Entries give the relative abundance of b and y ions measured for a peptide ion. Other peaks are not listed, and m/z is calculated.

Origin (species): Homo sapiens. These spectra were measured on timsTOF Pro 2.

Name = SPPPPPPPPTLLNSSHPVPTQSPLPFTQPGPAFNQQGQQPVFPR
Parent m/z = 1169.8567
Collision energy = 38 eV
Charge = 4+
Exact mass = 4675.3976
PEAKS
272.1717[77] "y2+"
419.2401[69] "y3+"
476.2504[24] "b5+"
518.3085[53] "y4+"
615.3613[46] "y5+"
743.4199[60] "y6+"
807.4128[68] "y14++"
884.4499[100] "y16++"
906.9858[98] "b18++"
1070.0653[63] "b21++"
1113.5813[39] "b22++"
1121.0636[60] "y20++"
1218.6498[42] "b24++"
1298.6600[25] "y11+"
1670.8397[26] "y15+"
END

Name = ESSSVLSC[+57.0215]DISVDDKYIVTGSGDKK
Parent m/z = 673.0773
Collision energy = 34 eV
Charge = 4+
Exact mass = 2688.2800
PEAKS
447.2562[58] "y4+"
490.2144[100] "b5+"
591.3097[35] "y6+"
598.3377[97] "y11++"
690.3304[45] "b7+"
692.3574[55] "y7+"
791.4258[90] "y8+"
806.4149[87] "y15++"
862.9569[14] "y16++"
920.4703[54] "y17++"
965.3881[23] "b9+"
1067.5731[33] "y10+"
1310.6951[18] "y12+"
END

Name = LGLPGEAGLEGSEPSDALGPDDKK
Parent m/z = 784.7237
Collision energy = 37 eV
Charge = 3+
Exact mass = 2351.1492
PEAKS
330.1716[100] "y6++"
386.7136[16] "y7++"
390.2347[24] "y3+"
523.2617[91] "y10++"
571.7880[56] "y11++"
602.3144[43] "y5+"
636.3093[50] "y12++"
638.3508[32] "b7+"
659.3359[41] "y6+"
695.3723[66] "b8+"
708.3361[28] "y14++"
808.4564[28] "b9+"
829.3994[62] "y16++"
843.4570[51] "y8+"
893.4287[70] "y18++"
937.4989[38] "b10+"
957.9500[54] "y19++"
994.5204[11] "b11+"
1034.9871[60] "y21++"
1142.5688[33] "y11+"
1210.5950[23] "b13+"
END

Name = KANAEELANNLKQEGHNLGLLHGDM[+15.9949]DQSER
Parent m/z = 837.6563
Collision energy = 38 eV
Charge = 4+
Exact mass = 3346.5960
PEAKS
391.1936[37] "y3+"
514.2620[55] "b5+"
519.2521[72] "y4+"
545.7145[70] "y9++"
602.2566[22] "y10++"
643.3046[8] "b6+"
658.7986[100] "y11++"
687.3093[90] "y12++"
756.3887[61] "b7+"
777.3995[51] "b14++"
781.3145[54] "y6+"
800.8729[57] "y14++"
827.4258[34] "b8+"
896.3414[27] "y7+"
897.9130[65] "y16++"
931.4612[35] "b17++"
941.4687[26] "b9+"
953.3629[74] "y8+"
1016.5140[74] "b19++"
1090.4218[5] "y9+"
1129.5980[68] "b21++"
1168.5957[32] "b11+"
END

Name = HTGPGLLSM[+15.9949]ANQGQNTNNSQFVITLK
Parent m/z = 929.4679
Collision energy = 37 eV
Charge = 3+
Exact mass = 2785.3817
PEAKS
361.2445[33] "y3+"
393.1881[30] "b4+"
474.3286[100] "y4+"
548.2662[18] "b11++"
563.2936[17] "b6+"
573.3970[14] "y5+"
612.2955[47] "b12++"
632.8484[11] "y11++"
640.8062[17] "b13++"
676.3777[73] "b7+"
689.8699[56] "y12++"
704.8355[29] "b14++"
720.4655[43] "y6+"
753.8992[23] "y13++"
761.8570[41] "b15++"
763.4097[19] "b8+"
782.4099[40] "y14++"
812.3809[36] "b16++"
846.4392[38] "y15++"
848.5240[33] "y7+"
869.4023[31] "b17++"
910.4451[21] "b9+"
926.4238[28] "b18++"
935.5560[28] "y8+"
938.9792[7] "y17++"
969.9398[35] "b19++"
981.4822[30] "b10+"
1049.5990[29] "y9+"
1095.5251[31] "b11+"
1107.5033[17] "b21++"
1112.5549[26] "y20++"
1157.0375[19] "b22++"
1163.6418[16] "y10+"
1213.5795[31] "b23++"
1223.5837[15] "b12+"
1264.6896[29] "y11+"
1280.6052[22] "b13+"
1378.7325[20] "y12+"
1522.7067[6] "b15+"
1691.8711[28] "y15+"
END

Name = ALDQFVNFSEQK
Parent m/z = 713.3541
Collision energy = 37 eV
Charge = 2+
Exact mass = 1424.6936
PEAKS
300.1554[47] "b3+"
428.2140[38] "b4+"
491.2460[46] "y4+"
575.2824[46] "b5+"
638.3144[32] "y5+"
674.3508[40] "b6+"
752.3574[100] "y6+"
788.3937[33] "b7+"
851.4258[26] "y7+"
935.4622[33] "b8+"
998.4942[25] "y8+"
1126.5527[28] "y9+"
1241.5797[18] "y10+"
END

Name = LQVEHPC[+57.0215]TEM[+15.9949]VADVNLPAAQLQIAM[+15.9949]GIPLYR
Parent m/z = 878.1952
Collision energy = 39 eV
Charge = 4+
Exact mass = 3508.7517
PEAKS
468.7522[61] "y8++"
547.7504[69] "b9++"
548.3191[81] "y4+"
709.8948[74] "y12++"
718.4246[40] "y6+"
763.8344[100] "b13++"
829.4584[73] "y15++"
865.4600[53] "y7+"
926.9321[77] "b16++"
1049.5812[48] "y9+"
1418.7825[6] "y12+"
END